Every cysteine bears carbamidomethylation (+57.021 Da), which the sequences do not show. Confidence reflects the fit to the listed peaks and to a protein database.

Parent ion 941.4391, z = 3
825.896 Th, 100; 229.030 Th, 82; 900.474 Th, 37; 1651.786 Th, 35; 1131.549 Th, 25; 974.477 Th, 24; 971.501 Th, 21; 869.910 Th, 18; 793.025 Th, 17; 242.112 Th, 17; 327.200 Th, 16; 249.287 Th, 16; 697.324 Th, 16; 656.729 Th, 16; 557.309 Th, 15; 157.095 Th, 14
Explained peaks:
| m/z | ion |
|---|---|
| 900.474 | y8 |
| 1131.549 | y10 |
| 825.896 | y15²⁺ |
| 974.477 | y18²⁺ |
| 242.112 | b3 |
| 157.095 | a2 |
Hits:
#1 SPGLGTDSCPLSPPSTHCAPTSPTELR (tentative, 60%)

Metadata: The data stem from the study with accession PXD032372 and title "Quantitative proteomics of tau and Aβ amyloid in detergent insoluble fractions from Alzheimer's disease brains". The material is from Homo sapiens. Conditions of this sample: material: frontal cortex; clinical group: Alzheimer's disease. Proteins were cut into peptides with trypsin. MS instrument: Orbitrap Eclipse | fragmentation: HCD.